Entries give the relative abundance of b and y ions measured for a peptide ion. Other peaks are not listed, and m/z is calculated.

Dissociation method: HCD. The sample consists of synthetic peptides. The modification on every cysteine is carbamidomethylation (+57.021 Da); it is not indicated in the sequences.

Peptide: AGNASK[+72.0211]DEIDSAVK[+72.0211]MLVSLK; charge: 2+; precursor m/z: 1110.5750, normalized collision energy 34
129.066 = 89 (b2); 147.113 = 533 (y1); 243.109 = 1000 (b3)
260.197 = 198 (y2); 314.146 = 394 (b4); 347.229 = 899 (y3)
401.178 = 265 (b5); 446.297 = 434 (y4); 559.381 = 601 (y5)
601.294 = 121 (b6); 690.422 = 554 (y6); 716.321 = 162 (b7)
890.538 = 584 (y7); 989.606 = 271 (y8); 1060.643 = 203 (y9)
1147.676 = 401 (y10); 1262.702 = 902 (y11); 1375.786 = 371 (y12)
1504.829 = 287 (y13); 1619.856 = 531 (y14); 1819.972 = 150 (y15)
1907.004 = 180 (y16)

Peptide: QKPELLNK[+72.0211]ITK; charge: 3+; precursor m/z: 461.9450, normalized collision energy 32
147.113 = 873 (y1); 242.132 = 9 (b4^2); 248.160 = 418 (y2)
257.161 = 24 (b2); 281.184 = 48 (y4^2); 298.674 = 40 (b5^2)
355.216 = 15 (b6^2); 361.245 = 281 (y3); 394.747 = 30 (y6^2)
483.256 = 82 (b4); 512.295 = 4 (b8^2); 561.361 = 338 (y4)
564.337 = 125 (y9^2); 596.340 = 160 (b5); 628.385 = 44 (y10^2)
675.404 = 1000 (y5); 709.424 = 16 (b6); 788.488 = 202 (y6)
823.467 = 350 (b7); 901.572 = 70 (y7); 1023.583 = 9 (b8)
1030.614 = 19 (y8); 1127.667 = 50 (y9)

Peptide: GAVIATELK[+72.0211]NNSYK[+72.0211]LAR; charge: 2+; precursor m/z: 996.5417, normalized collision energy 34
129.066 = 59 (b2); 175.119 = 377 (y1); 228.134 = 855 (b3)
246.156 = 282 (y2); 341.218 = 214 (b4); 359.240 = 239 (y3)
412.255 = 94 (b5); 513.303 = 35 (b6); 535.298 = 42 (b10^2)
559.356 = 185 (y4); 642.346 = 63 (b7); 722.420 = 143 (y5)
809.452 = 206 (y6); 923.495 = 349 (y7); 1037.537 = 1000 (y8)
1237.654 = 948 (y9); 1350.738 = 693 (y10); 1479.780 = 384 (y11)
1580.828 = 573 (y12); 1633.843 = 72 (b14); 1651.865 = 454 (y13)
1764.949 = 79 (y14)

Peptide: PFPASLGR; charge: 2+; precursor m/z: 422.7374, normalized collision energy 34
175.119 = 374 (y1); 232.140 = 28 (y2); 245.128 = 83 (b2)
300.677 = 132 (y6^2); 345.224 = 28 (y3); 432.257 = 204 (y4)
503.294 = 279 (y5); 600.346 = 1000 (y6); 747.415 = 72 (y7)

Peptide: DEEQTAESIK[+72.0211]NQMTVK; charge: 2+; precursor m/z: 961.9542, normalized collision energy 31
147.113 = 989 (y1); 245.077 = 1000 (b2); 246.181 = 229 (y2)
347.229 = 320 (y3); 374.119 = 372 (b3); 478.269 = 325 (y4)
502.178 = 341 (b4); 560.805 = 32 (y9^2); 606.328 = 43 (y5)
625.326 = 78 (y10^2); 659.294 = 21 (b11^2); 674.263 = 51 (b6)
723.323 = 56 (b12^2); 803.305 = 35 (b7); 920.487 = 489 (y7)
1003.421 = 28 (b9); 1033.571 = 309 (y8); 1120.603 = 854 (y9)
1249.646 = 914 (y10); 1320.683 = 425 (y11); 1421.730 = 69 (y12)